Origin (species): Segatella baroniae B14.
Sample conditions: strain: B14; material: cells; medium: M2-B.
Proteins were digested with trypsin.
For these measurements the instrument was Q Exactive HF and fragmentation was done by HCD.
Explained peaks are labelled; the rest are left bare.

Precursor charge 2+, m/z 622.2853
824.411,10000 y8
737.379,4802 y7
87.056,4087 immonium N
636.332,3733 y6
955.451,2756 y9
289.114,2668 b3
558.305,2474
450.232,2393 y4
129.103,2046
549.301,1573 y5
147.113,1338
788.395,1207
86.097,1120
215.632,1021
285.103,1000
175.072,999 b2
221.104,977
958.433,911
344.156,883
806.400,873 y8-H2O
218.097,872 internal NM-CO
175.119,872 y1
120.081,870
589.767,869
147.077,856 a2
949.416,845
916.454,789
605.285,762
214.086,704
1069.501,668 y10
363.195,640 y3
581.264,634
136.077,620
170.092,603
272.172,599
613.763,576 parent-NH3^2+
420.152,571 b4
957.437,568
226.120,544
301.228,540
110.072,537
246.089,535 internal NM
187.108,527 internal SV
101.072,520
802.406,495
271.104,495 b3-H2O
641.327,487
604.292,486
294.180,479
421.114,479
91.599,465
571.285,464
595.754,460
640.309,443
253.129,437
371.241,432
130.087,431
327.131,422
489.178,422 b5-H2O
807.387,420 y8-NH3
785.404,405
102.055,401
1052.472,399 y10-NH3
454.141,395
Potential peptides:
1. SSNMSTSVSSTR	99%
Formula: C46H82N16O22S; Theoretical neutral mass: 1242.5510 Da; Mass error: +4.0 ppm; Intensity explained: 58%; Bonds covered: 9 of 11; From protein: Putative polysaccharide biosynthesis protein (PBR_2420, D8DUM1); Organism: Segatella baroniae; Precursor neutral mass: 1242.556 Da